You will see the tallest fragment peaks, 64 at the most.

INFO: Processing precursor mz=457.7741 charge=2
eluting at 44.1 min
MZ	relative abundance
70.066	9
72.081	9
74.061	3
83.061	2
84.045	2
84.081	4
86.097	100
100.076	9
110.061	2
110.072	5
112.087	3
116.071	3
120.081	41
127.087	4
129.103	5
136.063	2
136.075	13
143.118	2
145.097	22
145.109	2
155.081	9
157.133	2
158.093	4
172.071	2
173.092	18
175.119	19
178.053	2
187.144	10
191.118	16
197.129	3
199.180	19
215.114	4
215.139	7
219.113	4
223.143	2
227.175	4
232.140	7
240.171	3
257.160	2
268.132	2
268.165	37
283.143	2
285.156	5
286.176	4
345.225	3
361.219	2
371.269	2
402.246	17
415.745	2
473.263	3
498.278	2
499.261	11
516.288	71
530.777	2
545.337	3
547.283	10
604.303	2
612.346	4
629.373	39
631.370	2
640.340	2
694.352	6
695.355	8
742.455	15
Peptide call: ATLINGLGR [very high]
Monoisotopic mass: 913.5345 Da
Precursor mass error: -0.9 ppm
Matched intensity: 69%
Bond coverage: 7 of 8
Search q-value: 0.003
Measured neutral mass: 913.534 Da
Peptide ends: one end was not made by the enzyme
Order not fixed by the main ion series: A1-T2
Fragment assignments:
imm. L/I: 86.097
y5: 516.288
y6: 629.373
b3-H2O: 268.165
a2: 145.097
internal-LI-CO: 199.180
y1: 175.119
b2: 173.092
y4: 402.246
y7: 742.455
y5-NH3: 499.261
internal-TL-CO: 187.144
b2-H2O: 155.081
internal-TL: 215.139
y2: 232.140
internal-ING: 285.156
internal-LI: 227.175
y2-NH3: 215.114
y1-NH3: 158.093
b3: 286.176
y6-NH3: 612.346
imm. R-NH3: 112.087
imm. T: 74.061
y3: 345.225
internal-TL-H2O: 197.129
internal-NG: 172.071

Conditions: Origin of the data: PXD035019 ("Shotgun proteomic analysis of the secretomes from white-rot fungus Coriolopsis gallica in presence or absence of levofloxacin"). Source organism: Coriolopsis gallica. The sample: strain: CLBE55 (BRFM 3473); material: culture supernatant (secretome); medium: M7 medium with 300 µM CuSO4. Cleaved with trypsin. Acquired on Q Exactive HF.